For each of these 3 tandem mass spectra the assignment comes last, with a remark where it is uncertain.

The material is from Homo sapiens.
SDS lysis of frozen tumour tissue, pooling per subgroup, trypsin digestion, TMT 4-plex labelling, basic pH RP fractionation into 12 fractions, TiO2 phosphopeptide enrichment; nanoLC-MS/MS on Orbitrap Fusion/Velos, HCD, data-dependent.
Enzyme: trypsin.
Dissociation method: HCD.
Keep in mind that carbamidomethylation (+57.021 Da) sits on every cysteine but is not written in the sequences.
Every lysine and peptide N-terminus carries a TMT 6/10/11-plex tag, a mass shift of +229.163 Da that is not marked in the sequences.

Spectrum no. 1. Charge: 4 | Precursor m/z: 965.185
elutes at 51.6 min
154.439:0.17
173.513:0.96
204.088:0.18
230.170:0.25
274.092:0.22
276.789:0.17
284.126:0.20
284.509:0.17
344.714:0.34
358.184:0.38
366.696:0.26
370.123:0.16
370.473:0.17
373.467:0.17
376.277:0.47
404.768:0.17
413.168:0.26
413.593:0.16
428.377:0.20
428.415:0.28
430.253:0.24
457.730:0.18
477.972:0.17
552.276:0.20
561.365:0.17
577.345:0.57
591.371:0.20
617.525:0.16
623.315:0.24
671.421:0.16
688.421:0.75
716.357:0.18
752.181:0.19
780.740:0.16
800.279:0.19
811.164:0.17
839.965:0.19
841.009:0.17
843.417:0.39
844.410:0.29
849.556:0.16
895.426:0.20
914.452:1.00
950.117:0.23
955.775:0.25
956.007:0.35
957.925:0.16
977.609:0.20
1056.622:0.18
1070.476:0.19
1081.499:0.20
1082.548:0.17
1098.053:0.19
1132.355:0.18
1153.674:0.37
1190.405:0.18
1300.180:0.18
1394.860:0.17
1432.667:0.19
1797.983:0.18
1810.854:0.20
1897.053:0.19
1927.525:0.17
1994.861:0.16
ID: AEGNNQAPGEEEEEEEEAT(+79.97)NTHPPASLPSQK, low; or AEGNNQAPGEEEEEEEEATNT(+79.97)HPPASLPSQK, very low
Peak identities, assuming the first: b7 = 914.452 | y4 = 688.421 | y9++ = 577.345 | y1 = 376.277 | b6 = 843.417 | y9 = 1153.674 | y4++ = 344.714 | PGEE internal = 413.168 | cleaved tag = 230.170 | b2 = 430.253 | y3 = 591.371 | PGE internal = 284.126 | y8 = 1056.622

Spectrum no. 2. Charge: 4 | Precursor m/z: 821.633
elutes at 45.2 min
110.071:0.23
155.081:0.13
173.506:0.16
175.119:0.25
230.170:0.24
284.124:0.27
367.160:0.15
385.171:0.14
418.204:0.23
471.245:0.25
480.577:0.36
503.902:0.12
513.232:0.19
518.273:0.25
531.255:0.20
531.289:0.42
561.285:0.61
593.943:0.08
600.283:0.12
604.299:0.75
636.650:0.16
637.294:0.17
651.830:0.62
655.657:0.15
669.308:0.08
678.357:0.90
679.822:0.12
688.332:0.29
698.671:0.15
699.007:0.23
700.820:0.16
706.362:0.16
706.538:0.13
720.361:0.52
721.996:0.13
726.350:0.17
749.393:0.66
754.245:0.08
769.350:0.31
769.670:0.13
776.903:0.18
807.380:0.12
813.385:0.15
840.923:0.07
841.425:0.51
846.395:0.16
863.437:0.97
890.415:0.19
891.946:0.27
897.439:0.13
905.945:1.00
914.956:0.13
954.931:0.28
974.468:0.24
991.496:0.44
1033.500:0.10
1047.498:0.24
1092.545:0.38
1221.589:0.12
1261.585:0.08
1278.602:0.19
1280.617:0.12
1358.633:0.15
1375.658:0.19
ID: GEDS(+79.97)SEEKHLEEPGETQNAFLNER, moderate; or GEDSS(+79.97)EEKHLEEPGETQNAFLNER, very low
Peak identities, assuming the first: b12-H3PO4++ = 905.945 | y7 = 863.437 | y5 = 678.357 | y6 = 749.393 | b8-H3PO4++ = 651.830 | b9-H3PO4++ = 720.361 | b11-H3PO4++ = 841.425 | y8 = 991.496 | y4 = 531.289 | y9 = 1092.545 | b9++ = 769.350 | y12++ = 688.332 | b12++ = 954.931 | EPG internal = 284.124 | y1 = 175.119 | cleaved tag = 230.170 | y8-NH3 = 974.468 | b15-H3PO4++ = 1047.498 | y3 = 418.204 | Imm-H = 110.071 | b3 = 531.255 | y12 = 1375.658 | y11 = 1278.602 | b9+++ = 513.232 | b11++ = 890.415 | b10-H3PO4++ = 776.903 | b8++ = 700.820 | y12-NH3 = 1358.633 | PGET internal = 385.171 | PG internal = 155.081 | b4-H3PO4 = 600.283 | y12-NH3++ = 679.822 | y10 = 1221.589 | b11+++ = 593.943 | y11-NH3 = 1261.585 | b13+++ = 669.308

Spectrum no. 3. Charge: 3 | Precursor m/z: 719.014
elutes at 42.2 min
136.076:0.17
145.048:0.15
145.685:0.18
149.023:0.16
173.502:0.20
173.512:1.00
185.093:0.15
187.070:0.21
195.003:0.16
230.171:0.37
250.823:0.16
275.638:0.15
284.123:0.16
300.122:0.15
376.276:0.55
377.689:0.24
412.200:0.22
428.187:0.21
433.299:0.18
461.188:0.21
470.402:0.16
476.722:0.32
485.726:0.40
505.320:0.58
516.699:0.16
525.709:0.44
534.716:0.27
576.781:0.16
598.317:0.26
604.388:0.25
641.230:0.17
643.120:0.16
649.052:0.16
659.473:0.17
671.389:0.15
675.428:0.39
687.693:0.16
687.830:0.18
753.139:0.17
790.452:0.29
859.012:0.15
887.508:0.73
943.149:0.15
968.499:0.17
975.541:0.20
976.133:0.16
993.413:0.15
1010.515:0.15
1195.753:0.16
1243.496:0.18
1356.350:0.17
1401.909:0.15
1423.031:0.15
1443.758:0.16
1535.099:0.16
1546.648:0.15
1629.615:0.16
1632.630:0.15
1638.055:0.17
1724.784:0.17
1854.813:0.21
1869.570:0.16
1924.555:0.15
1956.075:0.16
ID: SSGHS(+79.97)SSELSPDAVEK, moderate; or SSGHSS(+79.97)SELSPDAVEK, very low
Peak identities, assuming the first: y6 = 887.508 | y2 = 505.320 | y1 = 376.276 | b8-H2O++ = 525.709 | b8-H3PO4++ = 485.726 | y4 = 675.428 | cleaved tag = 230.171 | y5 = 790.452 | b8++ = 534.716 | b4 = 598.317 | y3 = 604.388 | b6-H3PO4++ = 377.689 | b7-H2O++ = 461.188 | PDA internal = 284.123 | SPD internal = 300.122